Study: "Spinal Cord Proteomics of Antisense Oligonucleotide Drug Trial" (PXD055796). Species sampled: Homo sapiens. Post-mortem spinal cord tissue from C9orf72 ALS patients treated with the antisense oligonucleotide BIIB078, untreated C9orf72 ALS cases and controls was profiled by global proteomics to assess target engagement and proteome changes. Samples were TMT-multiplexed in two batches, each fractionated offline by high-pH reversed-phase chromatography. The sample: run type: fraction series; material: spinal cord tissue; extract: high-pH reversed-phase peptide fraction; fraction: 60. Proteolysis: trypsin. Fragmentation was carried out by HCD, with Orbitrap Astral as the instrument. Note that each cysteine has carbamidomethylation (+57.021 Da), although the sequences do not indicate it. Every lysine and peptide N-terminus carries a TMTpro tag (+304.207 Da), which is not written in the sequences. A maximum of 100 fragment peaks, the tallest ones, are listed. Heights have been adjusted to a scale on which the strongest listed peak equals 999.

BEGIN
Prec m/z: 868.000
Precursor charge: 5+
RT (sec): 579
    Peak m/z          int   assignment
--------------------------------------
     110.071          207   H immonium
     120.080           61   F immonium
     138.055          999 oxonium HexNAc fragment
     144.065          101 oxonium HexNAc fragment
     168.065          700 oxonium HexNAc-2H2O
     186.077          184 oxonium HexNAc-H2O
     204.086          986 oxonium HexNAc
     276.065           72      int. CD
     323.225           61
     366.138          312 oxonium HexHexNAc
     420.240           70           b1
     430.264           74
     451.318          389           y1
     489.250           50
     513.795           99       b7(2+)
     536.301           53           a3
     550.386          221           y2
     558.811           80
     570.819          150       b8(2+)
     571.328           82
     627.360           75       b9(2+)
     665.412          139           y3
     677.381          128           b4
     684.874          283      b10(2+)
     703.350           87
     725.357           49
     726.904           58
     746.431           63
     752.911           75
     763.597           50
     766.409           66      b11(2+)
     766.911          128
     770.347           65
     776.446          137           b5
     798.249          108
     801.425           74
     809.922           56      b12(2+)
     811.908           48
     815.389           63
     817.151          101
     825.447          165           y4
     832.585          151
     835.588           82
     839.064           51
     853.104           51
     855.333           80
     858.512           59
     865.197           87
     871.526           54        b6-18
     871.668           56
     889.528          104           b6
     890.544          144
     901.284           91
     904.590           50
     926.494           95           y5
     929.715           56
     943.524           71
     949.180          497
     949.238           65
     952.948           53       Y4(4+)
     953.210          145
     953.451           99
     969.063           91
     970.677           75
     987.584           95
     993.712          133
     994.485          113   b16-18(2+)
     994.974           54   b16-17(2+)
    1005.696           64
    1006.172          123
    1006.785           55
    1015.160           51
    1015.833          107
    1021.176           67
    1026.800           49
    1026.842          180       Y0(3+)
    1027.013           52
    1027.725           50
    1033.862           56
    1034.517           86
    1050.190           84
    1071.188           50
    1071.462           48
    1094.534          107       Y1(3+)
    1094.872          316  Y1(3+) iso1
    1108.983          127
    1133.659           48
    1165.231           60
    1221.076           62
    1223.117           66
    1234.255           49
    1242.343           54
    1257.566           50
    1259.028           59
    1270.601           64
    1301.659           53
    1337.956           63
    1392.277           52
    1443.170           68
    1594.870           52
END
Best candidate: DGSIVIHNLDYSDNGTFTCDVK with an N-glycan of about 1257 Da, composition not settled
Match probability: 90%
Close rivals: n/a